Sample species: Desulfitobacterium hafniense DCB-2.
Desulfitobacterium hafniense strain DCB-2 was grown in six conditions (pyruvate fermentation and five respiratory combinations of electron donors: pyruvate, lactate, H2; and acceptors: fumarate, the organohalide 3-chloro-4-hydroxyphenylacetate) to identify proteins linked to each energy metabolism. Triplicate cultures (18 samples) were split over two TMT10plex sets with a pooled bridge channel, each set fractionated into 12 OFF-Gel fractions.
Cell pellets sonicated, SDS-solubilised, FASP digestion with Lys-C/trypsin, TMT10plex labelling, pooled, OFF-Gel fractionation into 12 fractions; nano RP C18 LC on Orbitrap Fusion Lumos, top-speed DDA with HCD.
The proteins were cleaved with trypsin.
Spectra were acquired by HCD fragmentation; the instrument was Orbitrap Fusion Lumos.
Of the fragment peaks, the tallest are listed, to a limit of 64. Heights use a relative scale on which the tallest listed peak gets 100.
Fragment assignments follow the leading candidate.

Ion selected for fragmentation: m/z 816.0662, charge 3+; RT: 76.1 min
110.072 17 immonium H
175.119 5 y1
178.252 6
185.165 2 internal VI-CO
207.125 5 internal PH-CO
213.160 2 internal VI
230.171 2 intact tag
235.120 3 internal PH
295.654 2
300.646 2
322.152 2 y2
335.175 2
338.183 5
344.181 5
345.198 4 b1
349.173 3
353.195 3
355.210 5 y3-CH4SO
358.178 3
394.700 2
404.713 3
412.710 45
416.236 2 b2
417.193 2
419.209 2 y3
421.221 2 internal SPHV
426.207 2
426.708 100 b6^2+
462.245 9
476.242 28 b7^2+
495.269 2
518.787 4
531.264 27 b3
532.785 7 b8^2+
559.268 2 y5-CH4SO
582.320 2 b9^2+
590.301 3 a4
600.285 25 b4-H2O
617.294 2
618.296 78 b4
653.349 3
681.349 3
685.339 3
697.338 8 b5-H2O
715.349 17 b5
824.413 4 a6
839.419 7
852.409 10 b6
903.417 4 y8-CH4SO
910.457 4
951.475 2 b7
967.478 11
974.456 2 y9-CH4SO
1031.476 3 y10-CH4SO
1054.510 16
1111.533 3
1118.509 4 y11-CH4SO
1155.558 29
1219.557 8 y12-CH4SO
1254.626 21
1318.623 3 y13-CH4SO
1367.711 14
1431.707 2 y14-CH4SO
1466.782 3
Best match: (tmt)-DADSPHVIVTSGAGTWGM(ox)PM(ox)R
Match probability: 98%
Cleavages seen: 12 of 20; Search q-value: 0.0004; Source protein: Metallophosphoesterase (Dhaf_3376, B8G2P4); Residues: 348-368; Precursor neutral mass: 2445.177 Da; Order not shown by the fragments: T10-M18